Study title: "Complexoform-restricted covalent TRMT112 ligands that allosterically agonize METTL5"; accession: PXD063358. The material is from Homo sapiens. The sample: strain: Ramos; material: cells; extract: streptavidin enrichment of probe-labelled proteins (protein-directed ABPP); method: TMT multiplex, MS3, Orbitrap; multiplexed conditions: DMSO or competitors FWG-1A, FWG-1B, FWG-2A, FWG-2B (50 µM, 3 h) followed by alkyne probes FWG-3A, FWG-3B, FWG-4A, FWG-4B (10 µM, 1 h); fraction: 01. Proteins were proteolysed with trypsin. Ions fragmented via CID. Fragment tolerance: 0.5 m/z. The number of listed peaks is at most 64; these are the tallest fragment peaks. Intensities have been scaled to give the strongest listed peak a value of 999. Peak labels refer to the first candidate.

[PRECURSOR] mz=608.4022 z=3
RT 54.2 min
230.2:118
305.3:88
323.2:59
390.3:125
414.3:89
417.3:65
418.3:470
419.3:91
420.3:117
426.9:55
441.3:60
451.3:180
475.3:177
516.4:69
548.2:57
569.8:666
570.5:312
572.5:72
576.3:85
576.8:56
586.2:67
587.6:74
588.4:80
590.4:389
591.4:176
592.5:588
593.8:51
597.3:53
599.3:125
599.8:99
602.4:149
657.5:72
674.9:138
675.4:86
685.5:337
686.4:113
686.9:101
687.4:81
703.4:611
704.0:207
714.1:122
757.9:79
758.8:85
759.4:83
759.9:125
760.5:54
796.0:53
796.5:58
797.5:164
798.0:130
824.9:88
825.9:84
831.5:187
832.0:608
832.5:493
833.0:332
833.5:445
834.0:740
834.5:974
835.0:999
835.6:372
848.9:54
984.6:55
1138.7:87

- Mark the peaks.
  451.3 is y(1); 984.6 is y(3); 1138.7 is y(5); 569.8 is y(5)^2; 674.9 is y(7)^2; 703.4 is y(8)^2; 418.3 is b(1); 475.3 is b(2); 572.5 is b(3); 685.5 is b(4); 420.3 is b(6)^2; 686.9 is b(8)^2; 390.3 is a(1); 602.4 is p-H2O^3; 419.3 is b(1)+i; 686.4 is b(4)+i

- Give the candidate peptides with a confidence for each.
  (tmtpro)-IGPLPGTK(tmtpro)K(tmtpro) (very high)

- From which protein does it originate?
  F-box only protein 5 (FBXO5, Q9UKT4), residues 431 to 439.

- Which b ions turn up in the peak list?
  b1, b2, b3, b4, b6 and b8.

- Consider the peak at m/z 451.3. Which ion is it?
  m/z 451.3 is identified as y(1), representing the last residue (K), charge 1+.